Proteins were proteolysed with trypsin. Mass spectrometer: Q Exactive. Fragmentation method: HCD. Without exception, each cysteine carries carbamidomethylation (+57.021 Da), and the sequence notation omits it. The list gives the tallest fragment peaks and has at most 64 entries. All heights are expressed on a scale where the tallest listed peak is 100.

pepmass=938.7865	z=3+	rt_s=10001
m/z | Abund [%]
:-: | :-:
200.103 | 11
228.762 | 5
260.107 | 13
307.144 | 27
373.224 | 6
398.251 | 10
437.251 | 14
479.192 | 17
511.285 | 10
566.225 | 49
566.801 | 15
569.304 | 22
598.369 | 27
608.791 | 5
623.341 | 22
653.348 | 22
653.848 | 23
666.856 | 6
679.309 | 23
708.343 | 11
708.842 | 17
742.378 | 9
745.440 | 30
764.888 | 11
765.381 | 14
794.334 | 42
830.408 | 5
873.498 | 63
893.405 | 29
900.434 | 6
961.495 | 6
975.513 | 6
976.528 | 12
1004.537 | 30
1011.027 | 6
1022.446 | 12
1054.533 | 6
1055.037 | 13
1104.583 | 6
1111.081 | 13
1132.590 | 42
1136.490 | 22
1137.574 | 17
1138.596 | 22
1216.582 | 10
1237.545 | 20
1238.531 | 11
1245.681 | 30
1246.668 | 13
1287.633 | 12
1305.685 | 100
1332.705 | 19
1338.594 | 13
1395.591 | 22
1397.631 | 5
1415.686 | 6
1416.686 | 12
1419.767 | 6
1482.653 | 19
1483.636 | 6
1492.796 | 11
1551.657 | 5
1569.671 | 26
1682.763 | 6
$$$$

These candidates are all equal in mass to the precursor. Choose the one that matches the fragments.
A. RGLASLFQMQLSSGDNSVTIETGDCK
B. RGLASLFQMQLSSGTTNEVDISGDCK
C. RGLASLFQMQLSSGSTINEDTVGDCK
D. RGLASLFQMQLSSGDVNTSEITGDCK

Answer B: RGLASLFQMQLSSGTTNEVDISGDCK. b and y ions matched in the spectrum: 21 for A, 27 for B, 24 for C and 21 for D.

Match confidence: secure
Peak labels:
- 260.107: internal QM
- 307.144: y2
- 373.224: b7 2+
- 398.251: b4
- 437.251: b8 2+
- 479.192: y4
- 566.225: y5
- 566.801: b10 2+
- 598.369: b6
- 623.341: b11 2+
- 666.856: b12 2+
- 679.309: y6
- 745.440: b7
- 794.334: y7
- 873.498: b8
- 893.405: y8
- 1004.537: b9
- 1022.446: y9
- 1132.590: b10
- 1136.490: y10
- 1237.545: y11
- 1245.681: b11
- 1332.705: b12
- 1338.594: y12
- 1395.591: y13
- 1482.653: y14
- 1551.657: y15-H2O
- 1569.671: y15
- 1682.763: y16